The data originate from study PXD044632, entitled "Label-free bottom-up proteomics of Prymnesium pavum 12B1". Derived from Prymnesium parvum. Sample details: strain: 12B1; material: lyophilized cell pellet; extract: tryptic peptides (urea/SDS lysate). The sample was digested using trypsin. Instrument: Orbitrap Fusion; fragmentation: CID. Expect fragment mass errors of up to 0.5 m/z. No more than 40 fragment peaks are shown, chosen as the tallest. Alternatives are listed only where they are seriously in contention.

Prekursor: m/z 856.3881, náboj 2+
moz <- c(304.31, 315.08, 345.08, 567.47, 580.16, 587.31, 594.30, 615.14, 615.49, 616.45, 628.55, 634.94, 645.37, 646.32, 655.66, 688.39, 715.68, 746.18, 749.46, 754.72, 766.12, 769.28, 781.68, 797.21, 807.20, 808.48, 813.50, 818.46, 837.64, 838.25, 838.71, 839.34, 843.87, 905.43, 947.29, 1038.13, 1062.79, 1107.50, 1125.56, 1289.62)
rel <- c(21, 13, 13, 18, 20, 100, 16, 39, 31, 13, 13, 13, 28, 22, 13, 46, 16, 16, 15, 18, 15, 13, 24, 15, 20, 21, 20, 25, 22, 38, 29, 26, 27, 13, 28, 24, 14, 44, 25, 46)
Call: ATYSPASSSATTPADER
Certainty: 90%
Close rivals: none close
Modified residues: none
Monoisotopic mass: 1710.7697 Da
Error: -4.7 ppm
Intensity explained: 33%
Cleavages seen: 4 of 16
Source protein: PX domain-containing protein (AB1Y20_006957, A0AB34J1U6)
Protein positions: 32-48
Taxon: Prymnesium parvum
Neutral mass: 1710.762 Da
Order not shown by the fragments: A1-S4, P5-T11, P13-D15, E16-R17
Fragment ions: 304.31 -> y2 | 587.31 -> y5 | 645.37 -> y13^2+ | 688.39 -> y6 | 905.43 -> b10-18 | 1107.50 -> b12-18 | 1125.56 -> b12 | 1289.62 -> y13